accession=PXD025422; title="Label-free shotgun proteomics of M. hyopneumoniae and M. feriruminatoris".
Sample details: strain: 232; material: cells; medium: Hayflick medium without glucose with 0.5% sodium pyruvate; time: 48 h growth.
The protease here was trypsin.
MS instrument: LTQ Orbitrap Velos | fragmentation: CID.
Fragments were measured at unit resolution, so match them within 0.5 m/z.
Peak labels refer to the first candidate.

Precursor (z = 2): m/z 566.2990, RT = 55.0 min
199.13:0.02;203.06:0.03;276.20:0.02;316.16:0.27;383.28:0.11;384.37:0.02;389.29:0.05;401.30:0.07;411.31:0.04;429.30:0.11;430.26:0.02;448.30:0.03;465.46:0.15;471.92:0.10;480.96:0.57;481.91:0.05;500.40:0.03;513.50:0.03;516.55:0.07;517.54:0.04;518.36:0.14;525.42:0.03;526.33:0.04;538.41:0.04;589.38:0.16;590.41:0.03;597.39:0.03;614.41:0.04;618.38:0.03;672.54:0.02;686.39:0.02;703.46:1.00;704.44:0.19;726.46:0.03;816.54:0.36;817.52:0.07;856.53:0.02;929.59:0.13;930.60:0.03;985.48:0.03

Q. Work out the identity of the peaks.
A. 276.20 -> y2 +EK; 389.29 -> y3 +I; 518.36 -> y4 +E; 589.38 -> y5 +A; 703.46 -> y6 +N; 816.54 -> y7 +I; 929.59 -> y8 +L; 465.46 -> y8++; 203.06 -> b2 +SD; 316.16 -> b3 +L; 429.30 -> b4 +I; 614.41 -> b6 +NA; 856.53 -> b8 +EI; 985.48 -> b9 +E; 500.40 -> y4-H2O; 686.39 -> y6-NH3; 411.31 -> b4-H2O; 525.42 -> b5-H2O; 526.33 -> b5-NH3; 597.39 -> b6-NH3; 726.46 -> b7-NH3; 401.30 -> a4; 430.26 -> b4 iso1; 590.41 -> y5 iso1; 704.44 -> y6 iso1; 817.52 -> y7 iso1; 930.60 -> y8 iso1

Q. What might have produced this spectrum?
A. SDLINAEIEK (99%)

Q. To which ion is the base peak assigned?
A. m/z 703.46 corresponds to y6, i.e. the last 6 residues (NAEIEK), charge 1+.

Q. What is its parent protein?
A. AB hydrolase-1 domain-containing protein (mhp126, Q601S5, Mesomycoplasma hyopneumoniae), residues 255 to 264.

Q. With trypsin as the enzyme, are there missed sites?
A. No, none.